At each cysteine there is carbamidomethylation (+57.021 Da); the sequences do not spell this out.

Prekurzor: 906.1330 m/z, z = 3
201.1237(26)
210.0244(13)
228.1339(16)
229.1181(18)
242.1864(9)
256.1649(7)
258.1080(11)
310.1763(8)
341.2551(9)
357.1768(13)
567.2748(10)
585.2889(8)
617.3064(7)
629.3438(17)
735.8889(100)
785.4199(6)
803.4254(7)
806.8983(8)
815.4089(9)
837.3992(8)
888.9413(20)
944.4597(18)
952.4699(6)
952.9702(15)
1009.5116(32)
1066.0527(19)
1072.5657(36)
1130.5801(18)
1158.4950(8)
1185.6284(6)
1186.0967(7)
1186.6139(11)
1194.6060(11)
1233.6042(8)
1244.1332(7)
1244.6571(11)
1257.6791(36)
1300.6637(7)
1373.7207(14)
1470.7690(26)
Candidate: EVVQEILQFQEDPQTKEEVASLR isolated at M+1 (90%)
Modifications: none; Elemental formula: C118H191N31O42; Calculated mass: 2714.3763 Da; Backbone bonds with an ion: 10 of 22; Taxon: Homo sapiens; Observed mass: 2715.377 Da (M+1 peak); Stretches of unproven order: E1-V2, Q10-D12, P13-K16, E17-R23
Ion assignments:
201.1237(26) [a2+]
210.0244(13) [?]
228.1339(16) [int. VQ]
229.1181(18) [b2+]
242.1864(9) [?]
256.1649(7) [?]
258.1080(11) [int. QE]
310.1763(8) [b3-H2O+]
341.2551(9) [?]
357.1768(13) [int. VQE]
567.2748(10) [b5-H2O+]
585.2889(8) [b5+]
617.3064(7) [?]
629.3438(17) [y11++]
735.8889(100) [?]
785.4199(6) [y7-H2O+]
803.4254(7) [y7+]
806.8983(8) [y14-NH3++]
815.4089(9) [y14++]
837.3992(8) [?]
888.9413(20) [y15++]
944.4597(18) [y16-NH3++]
952.4699(6) [?]
952.9702(15) [y16++]
1009.5116(32) [y17++]
1066.0527(19) [y18++]
1072.5657(36) [?]
1130.5801(18) [y19++]
1158.4950(8) [?]
1185.6284(6) [?]
1186.0967(7) [y20-NH3++]
1186.6139(11) [?]
1194.6060(11) [y20++]
1233.6042(8) [?]
1244.1332(7) [y21++]
1244.6571(11) [?]
1257.6791(36) [y11+]
1300.6637(7) [?]
1373.7207(14) [?]
1470.7690(26) [?]

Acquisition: The sample was obtained from Homo sapiens. Recorded for this sample: material: lung tissue; clinical group: lung adenocarcinoma tumor; method: nanoLC-MS/MS, Q Exactive Plus, data-dependent, label-free. The digest was prepared with trypsin. Fragmentation was done with HCD.